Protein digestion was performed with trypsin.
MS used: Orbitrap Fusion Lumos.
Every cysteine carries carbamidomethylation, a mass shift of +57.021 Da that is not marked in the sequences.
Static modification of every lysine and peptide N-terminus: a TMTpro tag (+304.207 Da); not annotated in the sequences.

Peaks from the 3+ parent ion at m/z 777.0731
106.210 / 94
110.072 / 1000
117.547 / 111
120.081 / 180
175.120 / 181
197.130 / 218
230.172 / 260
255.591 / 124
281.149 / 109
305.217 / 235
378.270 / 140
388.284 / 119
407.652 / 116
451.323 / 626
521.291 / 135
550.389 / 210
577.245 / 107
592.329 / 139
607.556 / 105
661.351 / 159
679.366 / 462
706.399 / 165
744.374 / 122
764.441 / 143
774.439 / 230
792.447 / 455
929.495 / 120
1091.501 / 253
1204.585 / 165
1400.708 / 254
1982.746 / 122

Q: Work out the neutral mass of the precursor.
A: 2328.197 Da, the result of (m/z minus 1.00728) times 3.

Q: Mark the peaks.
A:
ion	m/z
y(1) +R	175.120
y(9)	1091.501
y(10) +L	1204.585
y(12) +PV	1400.708
b(2) +SE	521.291
b(3) +A	592.329
b(4) +S	679.366
b(5) +L	792.447
b(4)-H2O	661.351
b(5)-H2O	774.439
internal PV	197.130
Imm-H	110.072
intact tag	305.217

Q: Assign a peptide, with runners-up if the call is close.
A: SEASLHPVLMSEAPWNTR, 99%

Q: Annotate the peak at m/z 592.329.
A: You are looking at b(3) at m/z 592.329, which corresponds to the first 3 residues (SEA), charge 1+.

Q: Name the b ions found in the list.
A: b2, b3, b4 and b5.

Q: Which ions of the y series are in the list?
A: y1, y9, y10 and y12.

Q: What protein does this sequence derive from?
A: Actin-like protein 6A (Actl6a, Q9Z2N8), residues 113 to 130.